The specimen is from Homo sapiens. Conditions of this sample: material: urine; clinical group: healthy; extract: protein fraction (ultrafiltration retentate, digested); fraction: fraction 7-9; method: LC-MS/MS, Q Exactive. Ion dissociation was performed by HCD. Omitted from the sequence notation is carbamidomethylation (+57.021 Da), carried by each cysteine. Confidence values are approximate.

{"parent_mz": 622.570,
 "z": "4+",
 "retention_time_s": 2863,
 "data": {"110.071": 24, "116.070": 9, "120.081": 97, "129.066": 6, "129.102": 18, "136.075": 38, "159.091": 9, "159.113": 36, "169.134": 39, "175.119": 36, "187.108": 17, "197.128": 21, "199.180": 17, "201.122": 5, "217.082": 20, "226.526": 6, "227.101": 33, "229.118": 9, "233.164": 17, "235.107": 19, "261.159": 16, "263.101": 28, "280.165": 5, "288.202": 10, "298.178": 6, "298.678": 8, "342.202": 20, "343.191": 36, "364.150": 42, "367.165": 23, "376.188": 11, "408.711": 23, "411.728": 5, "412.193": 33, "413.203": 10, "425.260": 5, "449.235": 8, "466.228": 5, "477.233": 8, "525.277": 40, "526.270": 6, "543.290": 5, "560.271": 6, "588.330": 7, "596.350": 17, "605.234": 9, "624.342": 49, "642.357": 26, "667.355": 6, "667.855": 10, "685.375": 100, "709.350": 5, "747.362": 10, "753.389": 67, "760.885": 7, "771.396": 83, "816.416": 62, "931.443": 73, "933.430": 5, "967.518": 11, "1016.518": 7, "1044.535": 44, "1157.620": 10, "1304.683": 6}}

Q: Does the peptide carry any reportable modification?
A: No modifications to list.

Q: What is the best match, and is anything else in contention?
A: ESGRLVEPVTDFLLDMPYHIR, highly likely, 90%

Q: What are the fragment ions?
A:
- 110.071: imm(H)
- 120.081: imm(F)
- 136.075: imm(Y)
- 169.134: int PV-CO
- 175.119: y1
- 197.128: int PV
- 201.122: int VT
- 217.082: b2
- 227.101: int EP
- 229.118: int VE
- 233.164: int FL-CO
- 235.107: int DF-CO
- 261.159: int FL
- 263.101: int DF
- 280.165: int PVT-H2O
- 288.202: y2
- 298.178: int PVT
- 342.202: int LVE
- 343.191: y5^2
- 364.150: int TDF
- 376.188: int DFL
- 408.711: y6^2
- 412.193: b4-H2O
- 413.203: int PVTD
- 425.260: y3
- 466.228: y7^2
- 477.233: int TDFL
- 525.277: b5-H2O
- 526.270: b5-NH3
- 543.290: b5
- 560.271: int PVTDF
- 588.330: y4
- 624.342: b6-H2O
- 642.357: b6
- 685.375: y5
- 753.389: b7-H2O
- 760.885: y12^2
- 771.396: b7
- 816.416: y6
- 931.443: y7
- 967.518: b9
- 1044.535: y8
- 1157.620: y9
- 1304.683: y10

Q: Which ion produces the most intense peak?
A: The identity of the m/z 685.375 peak is y5: the last 5 residues (PYHIR), charge 1+.

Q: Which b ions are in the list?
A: b2, b5, b6, b7 and b9.

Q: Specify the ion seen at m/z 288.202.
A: Peak m/z 288.202 -> y2: the last 2 residues (IR), charge 1+.

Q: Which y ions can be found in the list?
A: y1, y2, y3, y4, y5, y6, y7, y8, y9, y10 and y12.